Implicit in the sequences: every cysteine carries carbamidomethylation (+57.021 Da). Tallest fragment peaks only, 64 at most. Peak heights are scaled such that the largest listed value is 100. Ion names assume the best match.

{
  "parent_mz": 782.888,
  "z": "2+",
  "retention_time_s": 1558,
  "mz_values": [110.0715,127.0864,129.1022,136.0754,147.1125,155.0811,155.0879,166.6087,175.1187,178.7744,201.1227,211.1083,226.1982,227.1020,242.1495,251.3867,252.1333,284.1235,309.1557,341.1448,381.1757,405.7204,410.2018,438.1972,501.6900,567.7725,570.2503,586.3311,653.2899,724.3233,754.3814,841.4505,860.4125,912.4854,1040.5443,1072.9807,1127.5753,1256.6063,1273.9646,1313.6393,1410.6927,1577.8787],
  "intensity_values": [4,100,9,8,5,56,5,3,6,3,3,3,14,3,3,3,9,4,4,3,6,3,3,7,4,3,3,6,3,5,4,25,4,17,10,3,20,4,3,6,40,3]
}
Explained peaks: {"y1": 175.1187, "y6": 586.3311, "y9": 841.4505, "y10": 912.4854, "y12": 1040.5443, "y13": 1127.5753, "y15": 1313.6393, "y16": 1410.6927, "y17 2+": 754.3814, "b2": 155.0811, "b3": 252.1333, "b4": 309.1557, "b5": 438.1972, "b8": 653.2899, "b9": 724.3233, "a2": 127.0864, "a5": 410.2018, "int. PGE": 284.1235, "int. PPGE": 381.1757}
Leading candidate: GPPGESGAAGPTGPIGSR
Posterior probability: 0.99
Lower-ranked matches: n/a
Modified residues: none
Calculated mass: 1563.7641 Da
Explained intensity: 77%
Backbone bonds with an ion: 10 of 17
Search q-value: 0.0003
Source protein: Collagen alpha-2(I) chain (COL1A2, P08123)
Protein's organism: Homo sapiens
Precursor neutral mass: 1563.761 Da

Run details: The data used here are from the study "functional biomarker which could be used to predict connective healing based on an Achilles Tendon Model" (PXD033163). The sample analysed here came from Homo sapiens. Sample conditions: material: Achilles tendon biopsy; clinical group: acute Achilles tendon rupture; method: C18 nanoLC, Q Exactive HF, data-dependent HCD. Protease used: trypsin. Fragmentation: HCD.